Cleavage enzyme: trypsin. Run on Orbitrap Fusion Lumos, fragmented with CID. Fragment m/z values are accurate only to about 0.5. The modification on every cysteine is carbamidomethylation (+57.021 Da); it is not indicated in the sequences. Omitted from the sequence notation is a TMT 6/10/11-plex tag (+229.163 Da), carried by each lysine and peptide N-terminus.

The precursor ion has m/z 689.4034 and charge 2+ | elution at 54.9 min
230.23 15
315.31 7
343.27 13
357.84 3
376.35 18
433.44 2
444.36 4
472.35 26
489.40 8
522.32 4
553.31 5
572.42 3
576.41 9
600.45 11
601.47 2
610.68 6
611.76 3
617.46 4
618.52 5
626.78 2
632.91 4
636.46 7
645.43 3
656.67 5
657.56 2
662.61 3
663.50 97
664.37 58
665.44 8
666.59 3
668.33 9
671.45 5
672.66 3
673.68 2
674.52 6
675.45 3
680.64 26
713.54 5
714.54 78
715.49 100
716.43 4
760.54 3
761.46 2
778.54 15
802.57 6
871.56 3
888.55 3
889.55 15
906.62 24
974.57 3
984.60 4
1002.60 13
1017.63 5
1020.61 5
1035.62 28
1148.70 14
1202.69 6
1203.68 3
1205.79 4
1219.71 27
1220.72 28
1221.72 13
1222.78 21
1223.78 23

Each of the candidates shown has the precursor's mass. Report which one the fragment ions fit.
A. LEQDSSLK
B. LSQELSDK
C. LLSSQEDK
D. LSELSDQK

LEQDSSLK, candidate A. b and y ion matches: 14 for A, 4 for B, 4 for C and 5 for D.

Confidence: 0.99
Peaks accounted for: 315.31 a1 | 343.27 b1 | 376.35 y1 | 444.36 a2 | 472.35 b2 | 489.40 y2 | 572.42 a3 | 576.41 y3 | 600.45 b3 | 601.47 b3 isotope | 645.43 y4-18 | 663.50 y4 | 680.64 precursor-18^2 | 715.49 b4 | 716.43 b4 isotope | 760.54 y5-18 | 778.54 y5 | 802.57 b5 | 871.56 b6-18 | 888.55 y6-18 | 889.55 b6 | 906.62 y6 | 974.57 a7 | 984.60 b7-18 | 1002.60 b7 | 1017.63 y7-18 | 1035.62 y7